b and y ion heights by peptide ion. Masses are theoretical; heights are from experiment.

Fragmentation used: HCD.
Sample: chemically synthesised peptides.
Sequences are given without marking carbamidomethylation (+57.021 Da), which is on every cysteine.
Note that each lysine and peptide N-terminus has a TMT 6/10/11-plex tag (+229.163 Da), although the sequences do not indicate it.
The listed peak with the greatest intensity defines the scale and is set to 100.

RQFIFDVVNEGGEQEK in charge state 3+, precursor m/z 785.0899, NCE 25
(257.669 m/z, 2.0) b2^2,(317.192 m/z, 5.0) y3^2,(331.203 m/z, 2.0) b3^2,(376.276 m/z, 25.0) y1,(381.713 m/z, 2.0) y4^2,(386.271 m/z, 1.0) b1
(387.745 m/z, 4.0) b4^2,(438.735 m/z, 4.0) y6^2,(461.279 m/z, 5.0) b5^2,(503.256 m/z, 6.0) y7^2,(505.318 m/z, 25.0) y2,(518.792 m/z, 100.0) b6^2
(560.278 m/z, 11.0) y8^2,(568.327 m/z, 34.0) b7^2,(609.812 m/z, 6.0) y9^2,(617.861 m/z, 52.0) b8^2,(633.377 m/z, 29.0) y3,(659.346 m/z, 2.0) y10^2
(661.398 m/z, 3.0) b3,(674.882 m/z, 34.0) b9^2,(739.404 m/z, 75.0) b10^2,(762.419 m/z, 10.0) y4,(767.914 m/z, 27.0) b11^2,(796.425 m/z, 14.0) b12^2
(819.441 m/z, 22.0) y5,(846.936 m/z, 3.0) y13^2,(860.946 m/z, 35.0) b13^2,(876.462 m/z, 59.0) y6,(921.551 m/z, 2.0) b5,(924.976 m/z, 18.0) b14^2
(989.497 m/z, 16.0) b15^2,(1005.505 m/z, 17.0) y7,(1036.578 m/z, 7.0) b6,(1119.548 m/z, 34.0) y8,(1135.646 m/z, 9.0) b7,(1218.616 m/z, 10.0) y9
(1234.715 m/z, 13.0) b8,(1317.685 m/z, 23.0) y10,(1348.757 m/z, 5.0) b9,(1477.800 m/z, 3.0) b10,(1534.822 m/z, 1.0) b11,(1579.780 m/z, 1.0) y12
(1591.843 m/z, 2.0) b12

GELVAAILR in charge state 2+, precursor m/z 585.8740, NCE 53
(175.119 m/z, 100.0) y1,(272.184 m/z, 2.0) y5^2,(287.192 m/z, 18.0) b1,(288.203 m/z, 13.0) y2,(401.287 m/z, 5.0) y3,(416.234 m/z, 91.0) b2
(472.324 m/z, 4.0) y4,(529.318 m/z, 100.0) b3,(543.361 m/z, 6.0) y5,(628.387 m/z, 87.0) b4,(642.430 m/z, 3.0) y6,(699.424 m/z, 60.0) b5
(755.514 m/z, 2.0) y7,(770.461 m/z, 13.0) b6,(884.556 m/z, 1.0) y8

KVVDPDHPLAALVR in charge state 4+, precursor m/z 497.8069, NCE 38
(175.119 m/z, 14.0) y1,(274.187 m/z, 2.0) y2,(294.218 m/z, 4.0) b1^2,(343.752 m/z, 6.0) b2^2,(370.245 m/z, 11.0) y7^2,(387.271 m/z, 3.0) y3
(393.286 m/z, 7.0) b3^2,(417.248 m/z, 7.0) b7^3,(438.774 m/z, 2.0) y8^2,(449.599 m/z, 1.0) b8^3,(450.800 m/z, 100.0) b4^2,(458.309 m/z, 12.0) y4
(487.294 m/z, 1.0) b9^3,(499.326 m/z, 2.0) b5^2,(510.973 m/z, 3.0) b10^3,(529.346 m/z, 50.0) y5,(534.652 m/z, 1.0) b11^3,(544.814 m/z, 3.0) y10^2
(556.839 m/z, 82.0) b6^2,(587.428 m/z, 3.0) b1,(625.369 m/z, 12.0) b7^2,(642.430 m/z, 27.0) y6,(686.497 m/z, 2.0) b2,(739.482 m/z, 32.0) y7
(785.565 m/z, 1.0) b3,(900.592 m/z, 6.0) b4,(1112.672 m/z, 4.0) b6